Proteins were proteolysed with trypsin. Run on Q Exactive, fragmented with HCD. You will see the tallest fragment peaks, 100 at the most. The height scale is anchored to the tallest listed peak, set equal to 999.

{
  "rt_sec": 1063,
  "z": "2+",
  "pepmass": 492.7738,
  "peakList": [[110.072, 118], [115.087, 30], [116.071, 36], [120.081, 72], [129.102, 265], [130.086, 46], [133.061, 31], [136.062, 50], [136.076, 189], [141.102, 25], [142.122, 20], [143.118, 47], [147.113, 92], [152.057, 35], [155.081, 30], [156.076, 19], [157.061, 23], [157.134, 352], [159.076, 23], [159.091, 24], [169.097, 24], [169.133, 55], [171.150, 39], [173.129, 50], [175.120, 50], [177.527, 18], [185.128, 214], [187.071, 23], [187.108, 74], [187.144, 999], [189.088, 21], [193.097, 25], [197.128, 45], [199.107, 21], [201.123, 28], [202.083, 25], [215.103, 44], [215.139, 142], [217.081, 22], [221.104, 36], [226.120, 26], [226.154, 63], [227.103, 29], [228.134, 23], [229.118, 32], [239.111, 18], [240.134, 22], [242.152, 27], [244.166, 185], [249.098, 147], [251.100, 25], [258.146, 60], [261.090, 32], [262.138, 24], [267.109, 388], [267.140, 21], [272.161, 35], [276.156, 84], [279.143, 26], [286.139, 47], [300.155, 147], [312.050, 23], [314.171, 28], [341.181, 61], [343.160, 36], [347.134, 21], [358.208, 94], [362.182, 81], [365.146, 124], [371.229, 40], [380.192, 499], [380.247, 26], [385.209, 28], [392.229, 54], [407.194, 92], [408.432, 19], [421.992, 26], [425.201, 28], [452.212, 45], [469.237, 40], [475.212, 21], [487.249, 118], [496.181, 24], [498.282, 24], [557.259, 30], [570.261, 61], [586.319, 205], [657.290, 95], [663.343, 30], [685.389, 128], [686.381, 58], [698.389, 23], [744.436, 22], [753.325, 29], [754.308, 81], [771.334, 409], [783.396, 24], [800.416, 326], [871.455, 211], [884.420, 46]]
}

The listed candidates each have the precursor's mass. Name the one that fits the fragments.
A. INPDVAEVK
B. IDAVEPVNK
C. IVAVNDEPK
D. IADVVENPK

D
For the b and y ions, the match counts are 3 for A, 6 for B, 3 for C and 10 for D.

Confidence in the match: very strong, 99%
Annotated peaks:
y1-H2O+: 129.10
y1-NH3+: 130.09
y1+: 147.11
a2+: 157.13
b2+: 185.13
y2-H2O+: 226.15
y2+: 244.17
a3+: 272.16
int. ADV: 286.14
b3+: 300.16
int. DVV: 314.17
y3-NH3+: 341.18
int. VEN: 343.16
y3+: 358.21
int. ADVV: 385.21
y4-H2O+: 469.24
y4+: 487.25
y5+: 586.32
y6+: 685.39
y7-NH3+: 783.40
y7+: 800.42
y8+: 871.46
Probably co-isolated: TLNSYMEK/2 at m/z 493.24, with b2+ 215.14, y2+ 276.16, y3+ 407.19, y4+ 570.26, y5+ 657.29, y6+ 771.33, y7+ 884.42